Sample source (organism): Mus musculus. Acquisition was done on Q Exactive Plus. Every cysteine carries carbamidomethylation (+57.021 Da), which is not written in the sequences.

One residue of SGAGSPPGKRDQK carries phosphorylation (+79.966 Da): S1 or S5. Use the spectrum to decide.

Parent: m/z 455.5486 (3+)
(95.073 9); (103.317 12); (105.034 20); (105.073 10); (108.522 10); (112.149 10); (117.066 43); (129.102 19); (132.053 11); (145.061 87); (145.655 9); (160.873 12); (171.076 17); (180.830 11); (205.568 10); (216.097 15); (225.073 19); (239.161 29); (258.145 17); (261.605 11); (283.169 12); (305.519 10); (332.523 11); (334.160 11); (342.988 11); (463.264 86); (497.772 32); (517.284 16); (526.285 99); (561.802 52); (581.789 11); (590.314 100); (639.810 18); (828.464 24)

It is on S5, making the peptide SGAGS[Phospho]PPGKRDQK. Putting the modification on S5 matches b2 at 145.061 and b3 at 216.097; putting it on S1 does not.

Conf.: almost certain, 99%
Explained peaks:
117.066 a2
129.102 y1-H2O
145.061 b2
216.097 b3
258.145 y2-NH3
463.264 y8++
497.772 y9-H3PO4++
526.285 y10-H3PO4++
561.802 y11-H3PO4++
590.314 y12-H3PO4++
828.464 y7